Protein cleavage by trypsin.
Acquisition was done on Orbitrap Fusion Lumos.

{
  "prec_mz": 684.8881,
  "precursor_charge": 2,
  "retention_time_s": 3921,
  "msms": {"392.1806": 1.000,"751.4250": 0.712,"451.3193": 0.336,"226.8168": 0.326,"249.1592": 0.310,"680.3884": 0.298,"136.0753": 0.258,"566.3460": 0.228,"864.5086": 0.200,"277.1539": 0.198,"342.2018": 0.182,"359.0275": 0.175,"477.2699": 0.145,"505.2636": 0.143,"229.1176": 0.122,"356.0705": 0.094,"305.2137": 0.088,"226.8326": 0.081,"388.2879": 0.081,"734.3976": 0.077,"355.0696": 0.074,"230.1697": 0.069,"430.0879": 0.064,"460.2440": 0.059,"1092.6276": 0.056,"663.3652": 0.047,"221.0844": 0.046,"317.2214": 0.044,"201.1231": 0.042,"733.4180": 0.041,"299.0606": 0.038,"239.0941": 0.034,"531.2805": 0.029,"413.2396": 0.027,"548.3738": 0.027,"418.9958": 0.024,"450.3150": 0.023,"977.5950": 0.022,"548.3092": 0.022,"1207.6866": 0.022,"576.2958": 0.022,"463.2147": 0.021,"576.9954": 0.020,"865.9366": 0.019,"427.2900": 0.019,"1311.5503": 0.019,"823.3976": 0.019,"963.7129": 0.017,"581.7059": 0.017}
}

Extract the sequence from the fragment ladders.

For precursor m/z 684.8881 and charge 2+: neutral mass 1367.762 Da.

Reading from the C-terminal end, the y series starts at water plus a proton (19.018):
y1 451.3193: +432.3015 = K(+304.21)
y2 566.3460: +115.0267 = D
y3 680.3884: +114.0424 = N
y4 751.4250: +71.0366 = A
y5 864.5086: +113.0836 = L/I
y6 977.5950: +113.0864 = L/I
y7 1092.6276: +115.0326 = D
From the final y ion to the full peptide (MH+): 276.14 = a gap that may be L/I + Y (this step gives no order)

b series, N-terminal residue first, counted from a proton (1.007):
b2 277.1539: +276.1466 = a gap that may be L/I + Y (this step gives no order)
b3 392.1806: +115.0267 = D
b4 505.2636: +113.0830 = L/I

That gives [276.1466 Da]DLLANDK(tmtpro); these steps do not settle the rest. Read L as L or I.

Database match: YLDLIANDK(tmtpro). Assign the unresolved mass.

276.1466 Da is YL, whose residues add up to 276.147.
Calculated mass 1367.762 Da; observed 1367.762 Da.

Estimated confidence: 99%
Annotated peaks:
451.3193	y(1)
566.3460	y(2)
680.3884	y(3)
751.4250	y(4)
864.5086	y(5)
977.5950	y(6)
1092.6276	y(7)
277.1539	b(2)
392.1806	b(3)
505.2636	b(4)
663.3652	y(3)-NH3
733.4180	y(4)-H2O
734.3976	y(4)-NH3
249.1592	a(2)
477.2699	a(4)
201.1231	int(LD-CO)
229.1176	int(LD)
342.2018	int(LDL)
413.2396	int(DLIA)
136.0753	imm. Y
305.2137	whole tag